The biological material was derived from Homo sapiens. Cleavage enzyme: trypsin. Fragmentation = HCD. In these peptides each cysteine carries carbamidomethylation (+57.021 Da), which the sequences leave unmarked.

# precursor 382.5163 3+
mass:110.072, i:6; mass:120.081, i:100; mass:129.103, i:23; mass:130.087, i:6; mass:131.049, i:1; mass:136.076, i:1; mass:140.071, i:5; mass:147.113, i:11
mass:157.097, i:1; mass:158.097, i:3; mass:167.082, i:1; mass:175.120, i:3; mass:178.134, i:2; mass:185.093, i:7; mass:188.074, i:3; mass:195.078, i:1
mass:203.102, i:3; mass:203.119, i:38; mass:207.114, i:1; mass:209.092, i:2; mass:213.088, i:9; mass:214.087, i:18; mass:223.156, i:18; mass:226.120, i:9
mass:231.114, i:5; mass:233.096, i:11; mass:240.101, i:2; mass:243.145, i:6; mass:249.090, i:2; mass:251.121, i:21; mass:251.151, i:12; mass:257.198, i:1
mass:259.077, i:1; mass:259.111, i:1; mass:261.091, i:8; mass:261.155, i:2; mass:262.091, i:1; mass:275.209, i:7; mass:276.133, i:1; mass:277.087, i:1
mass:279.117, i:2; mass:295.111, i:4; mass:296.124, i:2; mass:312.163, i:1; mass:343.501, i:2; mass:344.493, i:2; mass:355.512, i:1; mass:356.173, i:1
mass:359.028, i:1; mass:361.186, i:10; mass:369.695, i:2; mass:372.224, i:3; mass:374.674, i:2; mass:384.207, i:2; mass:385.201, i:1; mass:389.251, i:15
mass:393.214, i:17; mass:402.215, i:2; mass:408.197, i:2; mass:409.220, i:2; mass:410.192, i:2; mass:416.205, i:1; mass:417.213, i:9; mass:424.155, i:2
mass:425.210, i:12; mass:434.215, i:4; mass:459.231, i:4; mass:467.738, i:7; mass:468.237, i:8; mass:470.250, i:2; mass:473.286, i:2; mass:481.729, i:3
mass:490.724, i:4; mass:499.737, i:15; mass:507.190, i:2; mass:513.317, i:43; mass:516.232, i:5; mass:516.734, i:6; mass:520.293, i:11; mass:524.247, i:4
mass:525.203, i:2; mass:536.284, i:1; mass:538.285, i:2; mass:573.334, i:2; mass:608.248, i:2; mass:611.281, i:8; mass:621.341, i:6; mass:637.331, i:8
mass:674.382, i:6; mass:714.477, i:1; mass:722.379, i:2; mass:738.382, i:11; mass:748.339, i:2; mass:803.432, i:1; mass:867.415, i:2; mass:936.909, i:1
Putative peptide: FMETTM(ox)NKK
Chance of being right: 95%
Elemental formula: C48H80N12O16S2
Calculated mass: 1144.5257 Da
Error: +1.2 ppm
Cleavages seen: 8 of 8
Protein match: Guanylate-binding protein 6 (GBP6, Q6ZN66)
Position in protein: 383-391
Protein's organism: Homo sapiens
Neutral mass: 1144.527 Da
Identified fragments: {"147.113": "y1", "275.209": "y2", "389.251": "y3", "536.284": "y4", "637.331": "y5", "738.382": "y6", "369.695": "y6++", "867.415": "y7", "434.215": "y7++", "499.737": "y8++", "279.117": "b2", "129.103": "y1-H2O", "130.087": "y1-NH3", "257.198": "y2-H2O", "372.224": "y3-NH3", "573.334": "y5-CH4SO", "674.382": "y6-CH4SO", "361.186": "y6-NH3++", "803.432": "y7-CH4SO", "402.215": "y7-CH4SO++", "425.210": "y7-H2O++", "467.738": "y8-CH4SO++", "490.724": "y8-H2O++", "251.121": "a2", "120.081": "imm(F)", "468.237": "y8-CH4SO++ iso1"}